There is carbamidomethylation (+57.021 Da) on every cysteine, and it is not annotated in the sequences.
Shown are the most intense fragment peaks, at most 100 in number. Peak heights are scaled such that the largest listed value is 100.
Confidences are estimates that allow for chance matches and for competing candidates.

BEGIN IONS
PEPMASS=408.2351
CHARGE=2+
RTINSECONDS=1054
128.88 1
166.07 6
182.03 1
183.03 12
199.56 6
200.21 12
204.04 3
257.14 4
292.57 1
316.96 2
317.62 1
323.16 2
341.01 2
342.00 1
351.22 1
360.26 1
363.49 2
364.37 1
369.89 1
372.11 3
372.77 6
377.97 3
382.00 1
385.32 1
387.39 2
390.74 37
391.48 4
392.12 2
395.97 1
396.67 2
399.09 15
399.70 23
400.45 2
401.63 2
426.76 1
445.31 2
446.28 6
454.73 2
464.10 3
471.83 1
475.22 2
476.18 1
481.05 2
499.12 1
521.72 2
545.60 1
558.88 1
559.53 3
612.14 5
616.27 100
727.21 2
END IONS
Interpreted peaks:
mz,ion
204.04,y2 +GK
446.28,y4 +EI
559.53,y5 +L
616.27,y6 +G
372.77,y7^2+ +Q
200.21,b2 +AQ
257.14,b3 +G
183.03,b2-17
399.09,precursor-18^2+
Best candidate: AQGLEIGK
Estimated probability: 0.99
Mods: none; Calculated mass: 814.4549 Da; Precursor mass error: +1.0 ppm; Matched intensity: 53%; Cleavages seen: 5 of 7; Protein match: Phosphoglycerate kinase (pgk, A0A2T5IN96); Order taken from the database: E5-I6, G7-K8

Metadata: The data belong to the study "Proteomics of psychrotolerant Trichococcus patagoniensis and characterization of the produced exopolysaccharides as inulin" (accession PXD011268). The sample was taken from Trichococcus patagoniensis. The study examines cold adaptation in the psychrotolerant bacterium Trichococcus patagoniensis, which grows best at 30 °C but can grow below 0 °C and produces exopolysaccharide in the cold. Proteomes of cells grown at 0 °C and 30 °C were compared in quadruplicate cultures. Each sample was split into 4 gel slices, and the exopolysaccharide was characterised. Conditions of this sample: strain: DSM 18806T; material: cells; treatment: growth at 30 °C; extract: French press lysate, in-gel tryptic digest; fraction: gel slice c. The peptides come from proteins digested with trypsin. Instrument: LTQ Orbitrap (fragmentation by CID). Fragment tolerance: 0.5 m/z.